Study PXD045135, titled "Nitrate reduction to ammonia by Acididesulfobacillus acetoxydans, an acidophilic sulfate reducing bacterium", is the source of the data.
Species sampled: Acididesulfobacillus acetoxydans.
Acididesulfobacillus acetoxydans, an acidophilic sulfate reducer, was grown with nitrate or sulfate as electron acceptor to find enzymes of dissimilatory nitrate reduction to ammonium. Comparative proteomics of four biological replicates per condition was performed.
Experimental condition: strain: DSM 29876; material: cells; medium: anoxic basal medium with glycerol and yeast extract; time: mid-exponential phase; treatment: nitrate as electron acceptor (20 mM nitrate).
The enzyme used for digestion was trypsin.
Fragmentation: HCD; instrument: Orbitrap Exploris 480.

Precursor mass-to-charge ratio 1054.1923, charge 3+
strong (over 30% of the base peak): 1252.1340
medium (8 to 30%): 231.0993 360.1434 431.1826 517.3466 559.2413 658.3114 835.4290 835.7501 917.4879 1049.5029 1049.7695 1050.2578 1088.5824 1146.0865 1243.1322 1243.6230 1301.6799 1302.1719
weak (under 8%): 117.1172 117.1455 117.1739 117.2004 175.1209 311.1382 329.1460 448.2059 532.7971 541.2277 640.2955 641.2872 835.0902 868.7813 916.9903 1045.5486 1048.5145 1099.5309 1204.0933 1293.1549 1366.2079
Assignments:
1252.1340  y22(2+)
1302.1719  y23(2+) iso1
658.3114  b6
1243.6230  y22-NH3(2+)
559.2413  b5
1088.5824  y19(2+)
917.4879  y15(2+) iso1
517.3466  y4
1301.6799  y23(2+)
360.1434  b3
231.0993  b2
1146.0865  y20(2+)
1243.1322  y22-H2O(2+)
431.1826  b4
1048.5145  p-NH3(3+)
916.9903  y15(2+)
640.2955  b6-H2O
532.7971  y8(2+)
541.2277  b5-H2O
329.1460  internal-EAQ
175.1209  y1
1293.1549  y23-NH3(2+)
641.2872  b6-NH3
311.1382  internal-EAQ-H2O
Peptide call: TEEAQVPDDSGAKPENLSLDREFDKLTR
Assignment confidence: strong, 90%
PTMs: none; Elemental formula: C133H214N38O51; Theoretical neutral mass: 3159.5320 Da; Protein match: ATP-dependent zinc metalloprotease FtsH (ftsH, A0A8S0W6J9); Location: 625-652; Protein's organism: Acididesulfobacillus acetoxydans; Stretches of unproven order: T1-E2, P7-D8, S10-K13, P14-D20, R21-D24, K25-T27